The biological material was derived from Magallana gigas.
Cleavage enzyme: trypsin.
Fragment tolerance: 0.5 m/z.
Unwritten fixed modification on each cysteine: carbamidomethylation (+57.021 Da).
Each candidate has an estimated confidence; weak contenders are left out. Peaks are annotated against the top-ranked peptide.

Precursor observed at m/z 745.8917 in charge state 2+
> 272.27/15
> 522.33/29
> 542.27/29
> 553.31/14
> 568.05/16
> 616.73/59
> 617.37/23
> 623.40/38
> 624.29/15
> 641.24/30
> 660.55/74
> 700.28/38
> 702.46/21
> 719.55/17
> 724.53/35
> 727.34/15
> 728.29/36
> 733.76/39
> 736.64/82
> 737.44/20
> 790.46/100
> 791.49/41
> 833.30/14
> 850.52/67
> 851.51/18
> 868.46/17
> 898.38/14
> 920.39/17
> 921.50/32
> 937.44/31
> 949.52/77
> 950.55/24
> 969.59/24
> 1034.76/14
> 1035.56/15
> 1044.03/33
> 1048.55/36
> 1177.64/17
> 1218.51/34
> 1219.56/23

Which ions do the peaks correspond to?
522.33 -> y(4), 623.40 -> y(5), 850.52 -> y(7), 949.52 -> y(8), 1048.55 -> y(9), 1177.64 -> y(10), 702.46 -> y(12)++, 542.27 -> b(5), 641.24 -> b(6), 868.46 -> b(8), 969.59 -> b(9), 624.29 -> y(5) iso1, 851.51 -> y(7) iso1, 950.55 -> y(8) iso1

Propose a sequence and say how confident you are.
SPEEVVNITFIDK
Confidence: 0.99
Also possible: -

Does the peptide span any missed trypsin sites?
It has none.

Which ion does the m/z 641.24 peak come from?
Assignment for m/z 641.24: b(6), i.e. the first 6 residues (SPEEVV), charge 1+.